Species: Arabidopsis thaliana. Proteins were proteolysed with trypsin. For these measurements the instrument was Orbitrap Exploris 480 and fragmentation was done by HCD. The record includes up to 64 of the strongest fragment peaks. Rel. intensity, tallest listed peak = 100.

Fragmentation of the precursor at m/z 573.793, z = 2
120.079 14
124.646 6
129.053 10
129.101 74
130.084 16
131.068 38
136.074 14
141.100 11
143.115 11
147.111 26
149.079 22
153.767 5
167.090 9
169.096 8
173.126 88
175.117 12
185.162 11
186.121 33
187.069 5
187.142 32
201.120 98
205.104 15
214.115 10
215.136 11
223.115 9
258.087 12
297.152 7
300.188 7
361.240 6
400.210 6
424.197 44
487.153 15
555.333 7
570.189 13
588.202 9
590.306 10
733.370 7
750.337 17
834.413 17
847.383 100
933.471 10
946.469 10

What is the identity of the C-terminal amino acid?
The residue is lysine (K).

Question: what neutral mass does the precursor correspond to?
Take the m/z, subtract 1.00728, multiply what remains by 2, and you get 1145.571 Da.

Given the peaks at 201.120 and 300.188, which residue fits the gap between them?
The match is valine (V): gap 99.068, residue mass 99.068.

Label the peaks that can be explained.
147.111 -> y1+ | 361.240 -> y3+ | 590.306 -> y5+ | 750.337 -> y6+ | 847.383 -> y7+ | 424.197 -> y7++ | 201.120 -> b2+ | 300.188 -> b3+ | 129.101 -> y1-H2O+ | 130.084 -> y1-NH3+ | 173.126 -> a2+ | 187.142 -> int(TL-CO) | 215.136 -> int(TL) | 258.087 -> int(PC[+57.0215]) | 487.153 -> int(PC[+57.0215]ND) | 588.202 -> int(PC[+57.0215]NDT)

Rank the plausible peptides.
SLVPC[+57.0215]NDTLK
How sure: firm

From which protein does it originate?
Isoleucine--tRNA ligase, cytoplasmic (At4g10320, F4JLM5), residues 904 to 913; number of other genes with the same peptide: 4.

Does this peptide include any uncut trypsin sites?
Zero missed sites.

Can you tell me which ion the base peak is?
Assignment for m/z 847.383: y7+, i.e. the last 7 residues (PCNDTLK), charge 1+.